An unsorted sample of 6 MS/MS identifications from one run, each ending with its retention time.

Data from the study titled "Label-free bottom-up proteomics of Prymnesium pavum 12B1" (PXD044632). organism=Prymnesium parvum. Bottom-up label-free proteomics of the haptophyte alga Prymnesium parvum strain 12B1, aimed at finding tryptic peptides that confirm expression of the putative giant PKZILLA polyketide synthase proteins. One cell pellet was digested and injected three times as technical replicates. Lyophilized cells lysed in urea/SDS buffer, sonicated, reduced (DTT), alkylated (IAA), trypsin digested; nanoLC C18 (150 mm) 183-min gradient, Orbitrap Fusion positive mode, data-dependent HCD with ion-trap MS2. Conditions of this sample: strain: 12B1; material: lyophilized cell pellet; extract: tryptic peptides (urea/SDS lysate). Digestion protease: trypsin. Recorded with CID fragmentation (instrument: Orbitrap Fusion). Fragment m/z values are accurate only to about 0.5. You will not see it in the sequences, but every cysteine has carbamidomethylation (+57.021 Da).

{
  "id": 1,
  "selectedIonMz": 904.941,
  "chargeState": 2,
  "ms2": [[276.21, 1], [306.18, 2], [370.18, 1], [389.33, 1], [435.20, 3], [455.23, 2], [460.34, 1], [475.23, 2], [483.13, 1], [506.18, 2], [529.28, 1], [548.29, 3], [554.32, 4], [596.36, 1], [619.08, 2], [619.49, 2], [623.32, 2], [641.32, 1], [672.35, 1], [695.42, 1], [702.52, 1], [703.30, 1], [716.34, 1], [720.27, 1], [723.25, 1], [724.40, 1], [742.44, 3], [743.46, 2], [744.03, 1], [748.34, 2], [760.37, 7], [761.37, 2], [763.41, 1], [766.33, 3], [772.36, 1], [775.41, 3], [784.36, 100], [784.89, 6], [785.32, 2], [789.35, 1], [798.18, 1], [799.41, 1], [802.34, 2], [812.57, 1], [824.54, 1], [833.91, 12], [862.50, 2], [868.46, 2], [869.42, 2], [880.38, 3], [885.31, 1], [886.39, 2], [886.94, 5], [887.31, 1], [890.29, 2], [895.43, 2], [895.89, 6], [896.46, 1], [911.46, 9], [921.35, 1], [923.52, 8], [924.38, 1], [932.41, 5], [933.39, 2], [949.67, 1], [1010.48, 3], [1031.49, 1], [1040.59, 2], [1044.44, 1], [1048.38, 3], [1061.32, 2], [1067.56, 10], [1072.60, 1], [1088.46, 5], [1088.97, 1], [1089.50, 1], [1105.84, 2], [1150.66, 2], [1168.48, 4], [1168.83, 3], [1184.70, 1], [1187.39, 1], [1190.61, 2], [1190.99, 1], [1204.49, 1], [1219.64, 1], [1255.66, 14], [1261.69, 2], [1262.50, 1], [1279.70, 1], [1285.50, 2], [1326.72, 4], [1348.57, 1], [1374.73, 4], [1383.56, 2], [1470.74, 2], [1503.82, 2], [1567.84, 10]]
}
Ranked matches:
1. AAVPSGASTGVYEALEMR (confidence 0.99)
Annotated peaks:
mz,ion
784.36,y15++
1255.66,y11
833.91,y16++
1067.56,y9
1567.84,y15
911.46,y7
895.89,parent-H2O++
1168.48,y10
554.32,b7
1374.73,b15
1326.72,y12
775.41,y15-H2O++
742.44,b9
880.38,b11-H2O
548.29,y4
1010.48,y8
435.20,y3
623.32,b8-H2O
748.34,y6
1150.66,y10-H2O
1261.69,b14
1383.56,y13
1470.74,y14
1262.50,b14 M+1
tR = 89.7 min

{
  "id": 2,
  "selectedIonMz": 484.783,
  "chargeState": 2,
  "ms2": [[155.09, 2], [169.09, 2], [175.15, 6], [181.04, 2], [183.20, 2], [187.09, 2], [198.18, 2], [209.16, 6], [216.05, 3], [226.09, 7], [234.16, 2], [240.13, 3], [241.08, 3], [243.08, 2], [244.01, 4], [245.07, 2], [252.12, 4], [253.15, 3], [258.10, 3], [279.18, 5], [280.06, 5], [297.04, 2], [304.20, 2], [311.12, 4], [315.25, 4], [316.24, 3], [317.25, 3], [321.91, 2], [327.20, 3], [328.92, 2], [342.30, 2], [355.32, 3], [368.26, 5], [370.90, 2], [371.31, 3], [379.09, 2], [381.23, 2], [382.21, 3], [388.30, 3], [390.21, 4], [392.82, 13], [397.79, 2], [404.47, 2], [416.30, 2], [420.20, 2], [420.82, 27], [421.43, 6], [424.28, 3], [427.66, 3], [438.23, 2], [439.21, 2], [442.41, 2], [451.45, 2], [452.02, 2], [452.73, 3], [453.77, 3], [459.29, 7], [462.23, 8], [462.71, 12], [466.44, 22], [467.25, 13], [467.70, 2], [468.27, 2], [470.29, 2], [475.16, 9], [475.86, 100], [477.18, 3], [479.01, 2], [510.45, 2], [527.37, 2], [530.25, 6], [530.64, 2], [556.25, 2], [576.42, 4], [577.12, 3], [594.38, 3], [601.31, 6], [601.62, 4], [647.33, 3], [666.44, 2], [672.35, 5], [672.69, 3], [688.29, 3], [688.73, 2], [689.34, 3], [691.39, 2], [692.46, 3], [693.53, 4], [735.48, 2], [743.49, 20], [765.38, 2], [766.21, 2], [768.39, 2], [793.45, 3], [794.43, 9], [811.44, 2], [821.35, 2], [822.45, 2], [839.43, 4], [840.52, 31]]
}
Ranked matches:
1. KPAAAAAAAAR (confidence 0.99)
Annotated peaks:
mz,ion
475.86,parent-H2O++
840.52,y10
420.82,y10++
743.49,y9
794.43,b10
459.29,y5
226.09,b2
209.16,b2-NH3
601.31,y7
530.25,y6
175.15,y1
368.26,b4
279.18,b3-H2O
672.35,y8
317.25,y3
388.30,y4
tR = 2.1 min

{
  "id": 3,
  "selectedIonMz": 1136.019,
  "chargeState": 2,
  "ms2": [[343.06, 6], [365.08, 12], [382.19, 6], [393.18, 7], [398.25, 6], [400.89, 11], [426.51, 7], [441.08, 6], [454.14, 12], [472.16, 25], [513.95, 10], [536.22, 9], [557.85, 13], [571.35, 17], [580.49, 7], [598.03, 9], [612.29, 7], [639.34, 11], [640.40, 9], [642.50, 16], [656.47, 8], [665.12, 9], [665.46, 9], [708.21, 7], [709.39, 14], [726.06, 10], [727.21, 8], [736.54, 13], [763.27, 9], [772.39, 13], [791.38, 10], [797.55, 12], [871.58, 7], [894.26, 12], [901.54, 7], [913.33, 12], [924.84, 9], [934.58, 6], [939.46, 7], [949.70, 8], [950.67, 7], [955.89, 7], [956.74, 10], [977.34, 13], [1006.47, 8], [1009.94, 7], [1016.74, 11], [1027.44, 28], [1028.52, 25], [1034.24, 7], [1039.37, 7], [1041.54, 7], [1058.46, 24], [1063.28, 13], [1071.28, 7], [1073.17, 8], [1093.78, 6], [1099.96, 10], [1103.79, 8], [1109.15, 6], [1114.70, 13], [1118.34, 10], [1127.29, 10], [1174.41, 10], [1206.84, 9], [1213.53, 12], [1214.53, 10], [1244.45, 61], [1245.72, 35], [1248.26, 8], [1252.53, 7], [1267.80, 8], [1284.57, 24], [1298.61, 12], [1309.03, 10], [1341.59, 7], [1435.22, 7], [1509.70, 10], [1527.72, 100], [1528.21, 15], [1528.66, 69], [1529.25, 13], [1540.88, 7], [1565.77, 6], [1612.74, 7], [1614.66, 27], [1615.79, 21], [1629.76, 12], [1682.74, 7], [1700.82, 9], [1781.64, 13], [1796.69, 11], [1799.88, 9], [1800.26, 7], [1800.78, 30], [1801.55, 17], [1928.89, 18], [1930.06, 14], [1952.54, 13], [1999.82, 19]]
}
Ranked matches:
1. LGATQGESPADGEASEEAVEAPR (confidence 0.99)
Annotated peaks:
mz,ion
1527.72,y15
1244.45,y12
1800.78,y18
1027.44,b11
1614.66,y16
472.16,y4
1284.57,b14
1058.46,y10
1615.79,y16 M+1
1999.82,b21
1928.89,y19 or b20
571.35,y5
1213.53,b13
454.14,b5-NH3 or y4-H2O
1629.76,b17
639.34,b7-H2O
1127.29,parent-H2O++
1509.70,y15-H2O
1214.53,b13 M+1
1799.88,b19
1700.82,b18
1041.54,y10-NH3
955.89,y19-H2O++
1682.74,b18-H2O
1612.74,b17-NH3
1341.59,y13-H2O
tR = 58.3 min

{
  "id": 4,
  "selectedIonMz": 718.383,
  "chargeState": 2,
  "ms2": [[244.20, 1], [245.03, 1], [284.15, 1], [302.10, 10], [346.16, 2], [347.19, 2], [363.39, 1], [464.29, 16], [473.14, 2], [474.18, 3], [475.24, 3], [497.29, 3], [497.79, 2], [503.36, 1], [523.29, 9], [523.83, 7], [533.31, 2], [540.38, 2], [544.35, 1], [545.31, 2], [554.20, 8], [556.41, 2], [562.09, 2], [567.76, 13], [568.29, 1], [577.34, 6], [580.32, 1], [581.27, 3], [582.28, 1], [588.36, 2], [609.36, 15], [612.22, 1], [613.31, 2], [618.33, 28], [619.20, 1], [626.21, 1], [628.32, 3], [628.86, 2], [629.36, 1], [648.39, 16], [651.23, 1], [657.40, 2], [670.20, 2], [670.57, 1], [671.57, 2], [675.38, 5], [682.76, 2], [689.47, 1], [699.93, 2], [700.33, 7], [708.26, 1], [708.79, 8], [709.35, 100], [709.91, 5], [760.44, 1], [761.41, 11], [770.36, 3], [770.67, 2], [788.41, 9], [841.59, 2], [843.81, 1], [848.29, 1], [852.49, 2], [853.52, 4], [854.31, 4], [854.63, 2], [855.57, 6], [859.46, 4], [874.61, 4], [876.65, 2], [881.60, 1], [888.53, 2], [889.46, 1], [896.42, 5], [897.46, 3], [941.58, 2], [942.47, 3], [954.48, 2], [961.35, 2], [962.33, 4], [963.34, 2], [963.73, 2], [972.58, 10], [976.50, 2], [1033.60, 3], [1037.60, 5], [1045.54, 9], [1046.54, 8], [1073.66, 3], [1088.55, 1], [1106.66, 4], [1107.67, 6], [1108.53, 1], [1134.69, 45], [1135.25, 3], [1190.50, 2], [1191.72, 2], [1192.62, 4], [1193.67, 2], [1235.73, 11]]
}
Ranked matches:
1. AETPYLLAITTDK (confidence 0.99)
Annotated peaks:
mz,ion
709.35,parent-H2O++
1134.69,y10
618.33,y11++
648.39,y6
464.29,y4
609.36,y11-H2O++
567.76,y10++
1235.73,y11
761.41,y7
972.58,b9
302.10,b3
1045.54,a10
788.41,b7
577.34,y5
675.38,b6
1037.60,y9
859.46,b8
874.61,y8
770.36,b7-H2O
1073.66,b10
954.48,b9-H2O
841.59,b8-H2O
tR = 90.9 min

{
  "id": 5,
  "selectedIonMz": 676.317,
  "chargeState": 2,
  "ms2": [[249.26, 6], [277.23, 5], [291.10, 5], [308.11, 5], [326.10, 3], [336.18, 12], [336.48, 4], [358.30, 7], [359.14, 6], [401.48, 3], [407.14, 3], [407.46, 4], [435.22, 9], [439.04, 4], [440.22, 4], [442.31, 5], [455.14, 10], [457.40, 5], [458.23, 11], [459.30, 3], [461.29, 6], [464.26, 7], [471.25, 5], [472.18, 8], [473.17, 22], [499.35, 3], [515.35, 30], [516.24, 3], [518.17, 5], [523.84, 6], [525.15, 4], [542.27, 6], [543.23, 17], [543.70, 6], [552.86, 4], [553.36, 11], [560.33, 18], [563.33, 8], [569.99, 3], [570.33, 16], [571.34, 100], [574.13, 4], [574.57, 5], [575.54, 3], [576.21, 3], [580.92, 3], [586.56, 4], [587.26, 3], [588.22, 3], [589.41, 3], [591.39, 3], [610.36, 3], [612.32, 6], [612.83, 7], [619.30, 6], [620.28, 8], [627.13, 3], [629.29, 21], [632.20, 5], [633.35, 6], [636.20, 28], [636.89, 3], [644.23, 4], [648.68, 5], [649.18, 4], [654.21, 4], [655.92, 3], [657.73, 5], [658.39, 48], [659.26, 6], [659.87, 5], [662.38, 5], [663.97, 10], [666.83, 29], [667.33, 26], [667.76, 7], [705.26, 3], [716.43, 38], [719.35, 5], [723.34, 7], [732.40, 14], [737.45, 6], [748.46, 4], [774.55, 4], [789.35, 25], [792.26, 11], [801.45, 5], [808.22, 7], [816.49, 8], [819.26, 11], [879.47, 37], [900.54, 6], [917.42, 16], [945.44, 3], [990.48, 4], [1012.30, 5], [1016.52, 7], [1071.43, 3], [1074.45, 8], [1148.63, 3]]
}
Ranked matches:
1. GFMVQGGDPTGTGK (confidence 0.99)
Annotated peaks:
mz,ion
667.33,parent-H2O++
789.35,y9
560.33,y6
543.23,y6-NH3
917.42,y10
732.40,y8
336.18,b3
792.26,b8
435.22,b4
620.28,b6
563.33,b5
1016.52,y11
542.27,y6-H2O
308.11,a3
990.48,b10
tR = 52.8 min

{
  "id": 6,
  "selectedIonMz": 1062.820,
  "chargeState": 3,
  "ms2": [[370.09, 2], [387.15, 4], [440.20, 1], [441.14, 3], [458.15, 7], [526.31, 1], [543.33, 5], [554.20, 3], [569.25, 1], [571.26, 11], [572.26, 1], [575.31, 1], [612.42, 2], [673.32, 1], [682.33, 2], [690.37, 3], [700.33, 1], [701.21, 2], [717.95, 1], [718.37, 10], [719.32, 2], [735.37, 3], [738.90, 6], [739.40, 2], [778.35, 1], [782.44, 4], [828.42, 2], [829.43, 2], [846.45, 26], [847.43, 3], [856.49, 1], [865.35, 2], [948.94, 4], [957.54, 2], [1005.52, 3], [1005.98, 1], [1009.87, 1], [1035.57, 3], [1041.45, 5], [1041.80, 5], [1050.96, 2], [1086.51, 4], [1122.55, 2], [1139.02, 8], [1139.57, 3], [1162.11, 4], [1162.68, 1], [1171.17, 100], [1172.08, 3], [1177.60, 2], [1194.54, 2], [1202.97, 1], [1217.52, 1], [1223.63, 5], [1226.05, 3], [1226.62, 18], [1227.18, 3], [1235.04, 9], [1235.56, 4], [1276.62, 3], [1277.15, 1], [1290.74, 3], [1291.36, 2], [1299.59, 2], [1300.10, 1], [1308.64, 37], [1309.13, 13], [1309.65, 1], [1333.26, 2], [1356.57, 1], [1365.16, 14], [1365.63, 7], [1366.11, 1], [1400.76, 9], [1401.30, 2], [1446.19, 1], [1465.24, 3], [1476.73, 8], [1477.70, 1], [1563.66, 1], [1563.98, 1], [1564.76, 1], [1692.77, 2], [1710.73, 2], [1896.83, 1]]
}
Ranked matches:
1. CPEALFQPSFLGM[Oxidation]ESPGVHETTYNSIMK (confidence 0.99)
Annotated peaks:
mz,ion
1171.17,y21++
1308.64,y23++
846.45,b7
1365.16,y24++
571.26,b5
718.37,b6
1400.76,y25++
1235.04,y22++
1476.73,y13
458.15,b4
738.90,y13++
1223.63,y10
543.33,a5
1086.51,y9
387.15,b3
782.44,y14++
1162.11,y21-H2O++
948.94,y17++
847.43,b7 M+1
1290.74,b11
1226.05,y22-H2O++
1465.24,y26++
1005.52,y18++
828.42,b7-H2O
957.54,y8
1050.96,b19++
1710.73,b15
719.32,b6 M+1
1477.70,y13 M+1
1896.83,y17
572.26,b5 M+1
tR = 103.9 min